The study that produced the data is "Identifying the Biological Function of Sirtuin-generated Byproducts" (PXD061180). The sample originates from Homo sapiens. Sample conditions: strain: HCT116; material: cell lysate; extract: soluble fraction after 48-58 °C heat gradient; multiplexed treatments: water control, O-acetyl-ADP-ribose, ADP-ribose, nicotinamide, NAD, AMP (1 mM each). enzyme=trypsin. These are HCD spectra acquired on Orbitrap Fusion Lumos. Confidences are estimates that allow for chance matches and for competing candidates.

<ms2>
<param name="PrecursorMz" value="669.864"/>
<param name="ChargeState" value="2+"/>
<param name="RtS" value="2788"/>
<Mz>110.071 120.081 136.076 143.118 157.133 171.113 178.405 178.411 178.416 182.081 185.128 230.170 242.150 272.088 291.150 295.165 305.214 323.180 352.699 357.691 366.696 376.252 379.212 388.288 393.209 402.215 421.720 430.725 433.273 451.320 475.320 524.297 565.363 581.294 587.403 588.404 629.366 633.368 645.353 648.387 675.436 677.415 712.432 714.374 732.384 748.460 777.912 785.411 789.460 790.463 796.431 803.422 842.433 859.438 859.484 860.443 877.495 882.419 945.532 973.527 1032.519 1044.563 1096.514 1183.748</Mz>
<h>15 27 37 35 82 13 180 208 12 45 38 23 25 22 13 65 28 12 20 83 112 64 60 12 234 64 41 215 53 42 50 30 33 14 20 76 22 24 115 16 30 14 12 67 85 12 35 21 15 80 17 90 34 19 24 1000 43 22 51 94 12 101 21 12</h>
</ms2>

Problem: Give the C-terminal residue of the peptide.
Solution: Y, tyrosine.

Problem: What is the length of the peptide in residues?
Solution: Length: 11 residues.

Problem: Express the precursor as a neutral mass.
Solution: M = (m/z − 1.00728) × 2 = 1337.713 Da.

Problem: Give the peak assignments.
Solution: 136.076 [immonium Y], 143.118 [GI-CO internal], 157.133 [IA-CO internal], 171.113 [GI internal], 182.081 [y1], 185.128 [IA internal], 242.150 [AGI internal], 295.165 [y2], 305.214 [cleaved tag], 376.252 [b1], 433.273 [b2], 645.353 [b4], 714.374 [b5-H2O], 732.384 [b5], 785.411 [b6-H2O], 803.422 [b6], 842.433 [b7-H2O], 860.443 [b7], 945.532 [a8], 973.527 [b8], 1044.563 [b9]

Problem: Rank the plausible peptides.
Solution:
  (tmtpro)-AGPDSAGIALY (firm, 99%)

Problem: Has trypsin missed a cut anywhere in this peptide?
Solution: Missed sites: 0.

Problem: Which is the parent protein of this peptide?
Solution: Histone-arginine methyltransferase CARM1 (CARM1, Q86X55), residues 62 to 72.

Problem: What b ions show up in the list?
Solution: b1, b2, b4, b5, b6, b7, b8 and b9.

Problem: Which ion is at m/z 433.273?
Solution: m/z 433.273 is due to b2, that is, the first 2 residues (AG), charge 1+.